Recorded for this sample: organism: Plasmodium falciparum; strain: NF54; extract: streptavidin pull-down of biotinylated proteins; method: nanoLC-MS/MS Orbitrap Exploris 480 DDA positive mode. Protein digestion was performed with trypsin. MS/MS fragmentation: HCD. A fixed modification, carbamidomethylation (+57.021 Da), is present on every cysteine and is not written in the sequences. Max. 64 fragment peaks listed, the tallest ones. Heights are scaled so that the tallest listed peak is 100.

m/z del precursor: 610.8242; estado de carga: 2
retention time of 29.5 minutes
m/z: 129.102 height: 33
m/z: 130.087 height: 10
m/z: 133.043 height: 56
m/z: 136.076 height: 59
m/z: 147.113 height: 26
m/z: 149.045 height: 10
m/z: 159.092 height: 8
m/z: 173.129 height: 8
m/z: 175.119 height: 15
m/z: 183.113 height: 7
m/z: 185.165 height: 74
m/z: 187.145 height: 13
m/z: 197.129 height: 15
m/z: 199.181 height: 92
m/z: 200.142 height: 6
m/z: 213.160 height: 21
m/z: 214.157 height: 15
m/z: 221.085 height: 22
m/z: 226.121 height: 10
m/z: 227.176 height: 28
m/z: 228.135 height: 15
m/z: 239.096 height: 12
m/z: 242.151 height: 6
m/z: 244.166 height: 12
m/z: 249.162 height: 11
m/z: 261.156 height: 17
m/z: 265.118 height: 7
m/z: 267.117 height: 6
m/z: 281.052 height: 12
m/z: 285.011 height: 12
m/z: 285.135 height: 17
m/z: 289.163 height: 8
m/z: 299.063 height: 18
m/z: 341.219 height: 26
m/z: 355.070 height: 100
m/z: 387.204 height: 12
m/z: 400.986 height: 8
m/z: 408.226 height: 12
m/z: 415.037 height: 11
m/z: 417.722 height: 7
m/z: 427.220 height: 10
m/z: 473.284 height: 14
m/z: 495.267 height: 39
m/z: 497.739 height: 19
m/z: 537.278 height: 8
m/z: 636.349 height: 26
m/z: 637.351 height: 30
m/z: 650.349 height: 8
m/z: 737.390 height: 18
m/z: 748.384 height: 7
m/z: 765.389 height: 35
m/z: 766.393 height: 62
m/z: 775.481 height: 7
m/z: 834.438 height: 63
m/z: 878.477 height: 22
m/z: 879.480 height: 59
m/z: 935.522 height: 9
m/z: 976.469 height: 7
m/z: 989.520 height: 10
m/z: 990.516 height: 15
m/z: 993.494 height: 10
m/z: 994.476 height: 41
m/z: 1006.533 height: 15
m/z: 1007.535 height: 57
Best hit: LICPSIEFNK
Match confidence: 0.99
Other possibilities: none close
Monoisotopic mass: 1219.6271 Da; Explained intensity: 32%; Order not shown by the fragments: I6-E7
Labelled peaks:
y1 147.113
y2 261.156
y3 408.226
y5 650.349
y6 737.390
y7 834.438
y7^2 417.722
y8 994.476
y8^2 497.739
b2 227.176
b3 387.204
y1-H2O 129.102
y1-NH3 130.087
y8-H2O 976.469
a2 199.181
internal PSIE 427.220
Imm-C(cam) 133.043
Another precursor seems to contribute: LVQIEYALNR/2 at m/z 609.85, with y1 175.119, b2 213.160, y2 289.163, b3 341.219, y4 473.284, y5 636.349, y6 765.389, y7 878.477, y8 1006.533